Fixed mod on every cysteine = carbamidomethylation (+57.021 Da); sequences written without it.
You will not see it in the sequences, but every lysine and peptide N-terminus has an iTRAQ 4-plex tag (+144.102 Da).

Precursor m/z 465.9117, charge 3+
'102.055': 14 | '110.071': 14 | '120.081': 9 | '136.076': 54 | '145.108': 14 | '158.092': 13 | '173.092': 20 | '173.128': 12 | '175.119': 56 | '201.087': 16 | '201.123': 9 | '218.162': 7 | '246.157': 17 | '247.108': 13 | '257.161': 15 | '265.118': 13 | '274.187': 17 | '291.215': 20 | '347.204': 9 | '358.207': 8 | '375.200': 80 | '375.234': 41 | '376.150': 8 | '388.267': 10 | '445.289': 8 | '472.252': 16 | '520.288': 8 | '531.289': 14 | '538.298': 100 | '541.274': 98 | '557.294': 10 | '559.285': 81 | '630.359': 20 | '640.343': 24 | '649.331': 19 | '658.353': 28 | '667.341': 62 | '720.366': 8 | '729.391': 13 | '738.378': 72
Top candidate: TEPSVAEYTVR (confident)
Formula: C58[13C]3H98N15[15N]O21
Precursor error: -2.2 ppm
Intensity explained: 93%
Bond coverage: 10 of 10
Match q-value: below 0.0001
Species: Mus musculus
Observed mass: 1394.713 Da
Peak annotations: 538.298 -> y4; 541.274 -> b4-18; 559.285 -> b4; 375.200 -> b2; 738.378 -> y6; 667.341 -> y5; 175.119 -> y1; 136.076 -> Y immonium; 375.234 -> y3; 658.353 -> b5; 640.343 -> b5-18; 173.092 -> internal AE-28; 630.359 -> a5; 649.331 -> y5-18; 274.187 -> y2; 246.157 -> b1; 201.087 -> internal AE; 472.252 -> b3; 257.161 -> y2-17; 102.055 -> E immonium; 145.108 -> cleaved tag; 531.289 -> a4; 247.108 -> internal YT-18; 265.118 -> internal YT; 158.092 -> y1-17; 729.391 -> b6; 173.128 -> internal TV-28; 347.204 -> a2; 201.123 -> internal TV; 520.288 -> y4-18; 720.366 -> y6-18; 358.207 -> y3-17; 218.162 -> a1

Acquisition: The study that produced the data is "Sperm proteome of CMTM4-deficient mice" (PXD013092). Organism: Mus musculus. Sample details: material: sperm; itraq mix: Cmtm4 knockout and wild type. Protease used: trypsin. Run on Q Exactive.